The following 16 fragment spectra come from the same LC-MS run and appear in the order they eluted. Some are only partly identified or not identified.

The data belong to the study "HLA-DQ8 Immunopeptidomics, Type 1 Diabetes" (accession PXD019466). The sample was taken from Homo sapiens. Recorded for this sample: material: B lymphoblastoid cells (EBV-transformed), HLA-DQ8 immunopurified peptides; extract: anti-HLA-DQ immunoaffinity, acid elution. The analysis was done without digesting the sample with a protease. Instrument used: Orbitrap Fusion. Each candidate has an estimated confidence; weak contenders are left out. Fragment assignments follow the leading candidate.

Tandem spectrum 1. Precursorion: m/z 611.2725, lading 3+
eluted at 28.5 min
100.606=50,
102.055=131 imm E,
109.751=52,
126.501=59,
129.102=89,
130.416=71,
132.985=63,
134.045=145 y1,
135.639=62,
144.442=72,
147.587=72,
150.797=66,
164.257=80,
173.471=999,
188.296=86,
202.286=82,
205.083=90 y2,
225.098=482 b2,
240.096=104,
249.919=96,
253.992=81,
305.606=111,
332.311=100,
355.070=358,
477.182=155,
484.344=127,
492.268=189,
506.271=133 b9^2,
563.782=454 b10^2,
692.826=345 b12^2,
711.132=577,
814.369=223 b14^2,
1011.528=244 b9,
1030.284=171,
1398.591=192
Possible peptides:
1) SHVEM[+15.9949]KLAVDEEENAD, 90%
Elemental formula: C74H118N20O32S
Explained intensity: 35%
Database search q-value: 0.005
Precursor neutral mass: 1830.796 Da

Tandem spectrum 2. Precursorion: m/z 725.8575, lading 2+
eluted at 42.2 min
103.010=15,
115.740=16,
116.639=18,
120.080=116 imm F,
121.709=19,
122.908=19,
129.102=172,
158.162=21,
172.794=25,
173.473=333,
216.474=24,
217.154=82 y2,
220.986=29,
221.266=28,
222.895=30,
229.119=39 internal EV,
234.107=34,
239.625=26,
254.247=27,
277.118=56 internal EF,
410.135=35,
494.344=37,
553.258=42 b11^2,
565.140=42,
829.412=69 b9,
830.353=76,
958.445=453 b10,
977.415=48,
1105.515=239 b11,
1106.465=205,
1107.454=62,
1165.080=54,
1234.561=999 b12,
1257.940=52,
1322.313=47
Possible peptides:
1) KPPSSGTSSEFEVV, 90%
Elemental formula: C63H99N15O24
Explained intensity: 58%
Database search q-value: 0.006
Precursor neutral mass: 1449.700 Da

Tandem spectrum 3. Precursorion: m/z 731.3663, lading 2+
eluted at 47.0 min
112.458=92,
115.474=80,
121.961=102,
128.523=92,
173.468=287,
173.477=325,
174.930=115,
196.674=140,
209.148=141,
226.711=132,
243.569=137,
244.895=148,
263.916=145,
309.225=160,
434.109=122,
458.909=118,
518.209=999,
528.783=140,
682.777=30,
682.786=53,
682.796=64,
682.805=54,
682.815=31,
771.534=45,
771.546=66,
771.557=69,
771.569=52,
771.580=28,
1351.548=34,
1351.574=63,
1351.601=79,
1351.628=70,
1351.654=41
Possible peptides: none found
Precursor neutral mass: 1460.718 Da

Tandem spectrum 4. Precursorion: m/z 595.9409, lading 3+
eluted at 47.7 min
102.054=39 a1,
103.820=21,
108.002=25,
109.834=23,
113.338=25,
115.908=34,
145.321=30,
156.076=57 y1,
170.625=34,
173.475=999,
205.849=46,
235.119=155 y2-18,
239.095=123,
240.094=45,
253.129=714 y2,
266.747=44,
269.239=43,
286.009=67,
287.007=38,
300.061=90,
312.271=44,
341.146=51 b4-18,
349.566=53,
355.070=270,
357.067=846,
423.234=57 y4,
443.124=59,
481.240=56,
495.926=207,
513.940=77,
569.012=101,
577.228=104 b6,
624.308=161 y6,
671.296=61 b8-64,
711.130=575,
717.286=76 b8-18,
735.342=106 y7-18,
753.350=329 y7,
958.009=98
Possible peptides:
1) ESAAM[+15.9949]AASANIENSGLPH, 90%
Elemental formula: C72H116N22O29S
Explained intensity: 32%
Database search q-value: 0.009
Precursor neutral mass: 1784.801 Da

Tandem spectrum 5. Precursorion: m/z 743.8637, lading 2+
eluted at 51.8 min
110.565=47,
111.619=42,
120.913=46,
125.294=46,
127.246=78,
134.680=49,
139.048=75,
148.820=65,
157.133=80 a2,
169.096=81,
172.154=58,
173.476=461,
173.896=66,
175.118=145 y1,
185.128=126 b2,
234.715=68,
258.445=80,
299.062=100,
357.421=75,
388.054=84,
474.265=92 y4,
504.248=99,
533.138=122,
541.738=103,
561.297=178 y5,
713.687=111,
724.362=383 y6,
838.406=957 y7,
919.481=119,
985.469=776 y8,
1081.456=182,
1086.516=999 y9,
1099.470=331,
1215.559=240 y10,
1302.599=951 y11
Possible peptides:
1) LASETFNYSAIDR, 99%
Elemental formula: C65H99N17O23
Explained intensity: 66%
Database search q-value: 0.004
Precursor neutral mass: 1485.713 Da

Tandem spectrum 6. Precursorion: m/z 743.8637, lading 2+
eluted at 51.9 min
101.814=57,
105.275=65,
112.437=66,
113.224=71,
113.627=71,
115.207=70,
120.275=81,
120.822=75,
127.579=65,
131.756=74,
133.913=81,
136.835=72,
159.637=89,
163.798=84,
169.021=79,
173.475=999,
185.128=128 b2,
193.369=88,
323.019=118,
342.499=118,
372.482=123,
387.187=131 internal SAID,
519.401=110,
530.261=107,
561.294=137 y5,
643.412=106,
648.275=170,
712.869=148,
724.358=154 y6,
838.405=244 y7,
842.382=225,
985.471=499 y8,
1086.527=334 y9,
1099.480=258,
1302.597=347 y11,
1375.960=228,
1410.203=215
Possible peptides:
1) LASETFNYSAIDR, 99%
Elemental formula: C65H99N17O23
Explained intensity: 32%
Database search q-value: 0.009
Precursor neutral mass: 1485.713 Da

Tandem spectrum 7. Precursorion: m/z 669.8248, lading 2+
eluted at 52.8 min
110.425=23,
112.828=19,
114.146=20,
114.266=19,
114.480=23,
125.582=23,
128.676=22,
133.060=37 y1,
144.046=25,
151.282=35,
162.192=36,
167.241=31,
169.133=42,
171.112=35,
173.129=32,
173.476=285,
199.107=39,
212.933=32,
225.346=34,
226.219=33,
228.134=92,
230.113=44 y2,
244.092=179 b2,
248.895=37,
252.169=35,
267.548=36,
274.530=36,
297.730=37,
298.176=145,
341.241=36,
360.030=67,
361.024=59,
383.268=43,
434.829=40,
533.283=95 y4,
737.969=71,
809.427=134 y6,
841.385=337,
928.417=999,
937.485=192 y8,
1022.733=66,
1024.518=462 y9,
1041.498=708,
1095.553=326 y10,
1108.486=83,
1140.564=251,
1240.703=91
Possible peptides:
1) DQASGAYIFRPN, 98%
Elemental formula: C59H87N17O19
Explained intensity: 26%
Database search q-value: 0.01
Precursor neutral mass: 1337.635 Da

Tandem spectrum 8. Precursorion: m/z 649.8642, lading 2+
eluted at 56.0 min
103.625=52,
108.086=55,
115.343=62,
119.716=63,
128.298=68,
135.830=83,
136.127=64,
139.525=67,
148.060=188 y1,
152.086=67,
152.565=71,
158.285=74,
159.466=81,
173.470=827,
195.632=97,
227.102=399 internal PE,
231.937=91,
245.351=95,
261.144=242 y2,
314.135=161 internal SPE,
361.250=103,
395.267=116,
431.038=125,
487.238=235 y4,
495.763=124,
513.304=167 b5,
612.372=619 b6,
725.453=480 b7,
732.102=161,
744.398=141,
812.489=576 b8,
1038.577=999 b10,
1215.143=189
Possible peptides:
1) KEIAAVISPELE, 98%
Elemental formula: C58H99N13O20
Explained intensity: 59%
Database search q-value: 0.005
Precursor neutral mass: 1297.714 Da

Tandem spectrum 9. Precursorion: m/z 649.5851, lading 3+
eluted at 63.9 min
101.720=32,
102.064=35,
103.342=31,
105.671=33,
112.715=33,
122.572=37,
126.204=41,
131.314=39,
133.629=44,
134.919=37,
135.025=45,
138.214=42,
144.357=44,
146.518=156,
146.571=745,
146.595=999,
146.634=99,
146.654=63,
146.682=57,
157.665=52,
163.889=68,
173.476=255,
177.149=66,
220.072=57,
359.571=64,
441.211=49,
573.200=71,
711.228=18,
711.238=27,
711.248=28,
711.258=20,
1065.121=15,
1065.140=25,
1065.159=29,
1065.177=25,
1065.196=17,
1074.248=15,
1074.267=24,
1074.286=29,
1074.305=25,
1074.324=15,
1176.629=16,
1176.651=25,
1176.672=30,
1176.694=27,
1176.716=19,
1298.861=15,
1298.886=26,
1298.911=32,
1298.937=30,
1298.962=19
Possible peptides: no reliable match
Precursor neutral mass: 1945.733 Da

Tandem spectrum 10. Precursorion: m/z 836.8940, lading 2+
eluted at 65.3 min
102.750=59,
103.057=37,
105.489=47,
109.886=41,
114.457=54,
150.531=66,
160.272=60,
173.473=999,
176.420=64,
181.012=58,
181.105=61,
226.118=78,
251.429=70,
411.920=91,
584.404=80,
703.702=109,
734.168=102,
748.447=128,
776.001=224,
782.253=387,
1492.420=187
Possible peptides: not identified
Precursor neutral mass: 1671.773 Da

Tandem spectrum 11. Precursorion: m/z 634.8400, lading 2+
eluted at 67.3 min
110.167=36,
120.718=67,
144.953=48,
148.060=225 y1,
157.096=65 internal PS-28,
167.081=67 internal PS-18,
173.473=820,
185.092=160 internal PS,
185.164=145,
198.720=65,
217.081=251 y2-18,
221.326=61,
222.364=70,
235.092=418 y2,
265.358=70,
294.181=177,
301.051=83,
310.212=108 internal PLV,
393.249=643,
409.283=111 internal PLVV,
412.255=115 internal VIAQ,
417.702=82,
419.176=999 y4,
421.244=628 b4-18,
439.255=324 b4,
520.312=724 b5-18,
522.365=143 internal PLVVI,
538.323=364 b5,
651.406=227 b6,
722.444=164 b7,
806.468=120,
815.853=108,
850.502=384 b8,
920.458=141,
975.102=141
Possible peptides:
1) EPLVVIAQPSSE, 99%
Elemental formula: C56H93N13O20
Explained intensity: 66%
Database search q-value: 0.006
Precursor neutral mass: 1267.665 Da

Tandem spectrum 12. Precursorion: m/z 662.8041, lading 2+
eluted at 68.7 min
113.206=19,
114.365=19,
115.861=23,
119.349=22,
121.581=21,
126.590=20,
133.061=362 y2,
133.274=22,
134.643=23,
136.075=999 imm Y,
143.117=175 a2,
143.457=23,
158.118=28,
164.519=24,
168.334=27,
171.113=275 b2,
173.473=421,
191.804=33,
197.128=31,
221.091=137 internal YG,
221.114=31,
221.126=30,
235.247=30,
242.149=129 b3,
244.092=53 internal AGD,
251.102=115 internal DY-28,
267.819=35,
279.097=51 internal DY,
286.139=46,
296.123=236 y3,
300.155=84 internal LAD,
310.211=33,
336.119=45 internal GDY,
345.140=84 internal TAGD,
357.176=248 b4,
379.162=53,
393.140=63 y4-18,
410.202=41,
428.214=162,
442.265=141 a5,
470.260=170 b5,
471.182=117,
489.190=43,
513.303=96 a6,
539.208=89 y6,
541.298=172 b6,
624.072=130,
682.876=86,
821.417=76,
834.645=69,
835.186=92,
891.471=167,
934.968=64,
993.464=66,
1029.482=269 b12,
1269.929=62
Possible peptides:
1) GLADLAGSTAGDYGG, 99%
Elemental formula: C55H85N15O23
Explained intensity: 65%
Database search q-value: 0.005
Precursor neutral mass: 1323.594 Da

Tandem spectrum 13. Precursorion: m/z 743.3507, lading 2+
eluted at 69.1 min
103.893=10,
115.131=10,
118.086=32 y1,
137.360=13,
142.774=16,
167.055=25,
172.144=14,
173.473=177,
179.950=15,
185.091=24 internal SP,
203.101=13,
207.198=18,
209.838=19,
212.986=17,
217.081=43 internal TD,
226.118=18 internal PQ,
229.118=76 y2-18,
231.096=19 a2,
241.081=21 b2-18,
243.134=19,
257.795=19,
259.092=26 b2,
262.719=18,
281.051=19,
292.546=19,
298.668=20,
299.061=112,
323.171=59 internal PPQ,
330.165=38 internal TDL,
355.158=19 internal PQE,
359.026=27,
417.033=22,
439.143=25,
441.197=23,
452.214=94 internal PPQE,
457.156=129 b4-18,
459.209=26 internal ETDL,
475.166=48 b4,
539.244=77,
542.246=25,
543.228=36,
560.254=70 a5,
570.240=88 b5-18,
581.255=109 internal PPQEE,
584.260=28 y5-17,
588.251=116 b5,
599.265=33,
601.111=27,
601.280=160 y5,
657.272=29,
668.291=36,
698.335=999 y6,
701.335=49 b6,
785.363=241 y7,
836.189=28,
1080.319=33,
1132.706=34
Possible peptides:
1) EETDLISPPQEEV, 98%
Elemental formula: C63H100N14O27
Explained intensity: 71%
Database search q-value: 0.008
Precursor neutral mass: 1484.687 Da

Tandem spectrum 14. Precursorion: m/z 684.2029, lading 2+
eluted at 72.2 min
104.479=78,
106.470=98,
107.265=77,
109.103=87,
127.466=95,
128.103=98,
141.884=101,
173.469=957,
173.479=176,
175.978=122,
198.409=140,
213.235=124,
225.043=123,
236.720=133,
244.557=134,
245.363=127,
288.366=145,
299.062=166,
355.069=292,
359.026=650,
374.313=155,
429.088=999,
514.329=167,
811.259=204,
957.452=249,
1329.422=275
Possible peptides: unknown
Precursor neutral mass: 1366.391 Da

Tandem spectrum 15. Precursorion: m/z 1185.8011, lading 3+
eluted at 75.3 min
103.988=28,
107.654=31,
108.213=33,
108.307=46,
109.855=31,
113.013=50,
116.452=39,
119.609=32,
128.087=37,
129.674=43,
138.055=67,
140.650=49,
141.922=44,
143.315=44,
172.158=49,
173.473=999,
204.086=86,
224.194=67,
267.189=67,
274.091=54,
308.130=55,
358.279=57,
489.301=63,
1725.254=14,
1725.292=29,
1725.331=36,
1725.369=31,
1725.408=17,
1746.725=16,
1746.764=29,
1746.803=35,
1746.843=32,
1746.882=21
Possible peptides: unknown
Precursor neutral mass: 3554.381 Da

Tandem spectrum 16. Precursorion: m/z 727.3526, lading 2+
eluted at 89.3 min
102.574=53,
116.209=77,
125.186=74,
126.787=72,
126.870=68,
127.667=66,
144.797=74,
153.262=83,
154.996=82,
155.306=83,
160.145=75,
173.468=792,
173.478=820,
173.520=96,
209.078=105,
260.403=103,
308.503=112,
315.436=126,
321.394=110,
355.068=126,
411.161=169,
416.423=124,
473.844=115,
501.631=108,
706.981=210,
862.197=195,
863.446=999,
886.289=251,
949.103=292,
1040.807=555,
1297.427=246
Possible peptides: no reliable match
Precursor neutral mass: 1452.691 Da